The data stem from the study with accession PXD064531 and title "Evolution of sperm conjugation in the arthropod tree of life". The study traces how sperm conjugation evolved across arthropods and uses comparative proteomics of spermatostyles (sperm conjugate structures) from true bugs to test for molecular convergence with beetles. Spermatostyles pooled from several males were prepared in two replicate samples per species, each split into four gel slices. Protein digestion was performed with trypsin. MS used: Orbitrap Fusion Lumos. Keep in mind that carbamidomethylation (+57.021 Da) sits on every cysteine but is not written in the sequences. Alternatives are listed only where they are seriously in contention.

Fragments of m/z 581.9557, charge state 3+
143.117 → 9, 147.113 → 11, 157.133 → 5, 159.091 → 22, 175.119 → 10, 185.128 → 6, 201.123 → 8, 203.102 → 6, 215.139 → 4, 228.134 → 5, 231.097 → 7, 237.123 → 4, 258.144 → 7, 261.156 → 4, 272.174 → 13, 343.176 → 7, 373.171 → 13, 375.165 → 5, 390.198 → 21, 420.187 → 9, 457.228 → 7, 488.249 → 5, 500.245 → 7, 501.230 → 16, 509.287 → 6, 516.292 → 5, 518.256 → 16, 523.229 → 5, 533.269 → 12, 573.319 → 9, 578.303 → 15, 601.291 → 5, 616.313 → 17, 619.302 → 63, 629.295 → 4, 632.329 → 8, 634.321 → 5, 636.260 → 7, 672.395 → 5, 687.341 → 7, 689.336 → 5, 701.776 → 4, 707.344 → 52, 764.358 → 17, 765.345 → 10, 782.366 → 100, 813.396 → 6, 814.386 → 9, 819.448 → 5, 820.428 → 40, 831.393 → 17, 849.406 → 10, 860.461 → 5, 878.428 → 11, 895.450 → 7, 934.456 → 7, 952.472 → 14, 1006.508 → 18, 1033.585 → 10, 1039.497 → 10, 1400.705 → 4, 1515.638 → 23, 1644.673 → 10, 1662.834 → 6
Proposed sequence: TGFNLTASGIYTQNEK
Est. probability: 0.99
Runners-up: none in contention
Mods: none
Cleavages seen: 11 of 15
Protein match: Cytosol aminopeptidase (g.22071, A0A1B6F9Z0)
Protein positions: 418-433
Neutral mass: 1742.845 Da
Order not shown by the fragments: T1-N4, N14-E15
Annotation:
147.113: y1
215.139: internal-LT
228.134: internal-NL
258.144: y2-18
373.171: y3-17
390.198: y3
420.187: b4
500.245: y4-18
501.230: y4-17
518.256: y4
533.269: b5
601.291: y5-18
616.313: b6-18
619.302: y5
634.321: b6
687.341: b7-18
764.358: y6-18
765.345: y6-17
782.366: y6
813.396: y15-17(2+)
831.393: b9-18
849.406: b9
878.428: y7-17
895.450: y7
934.456: y8-18
952.472: y8
1039.497: y9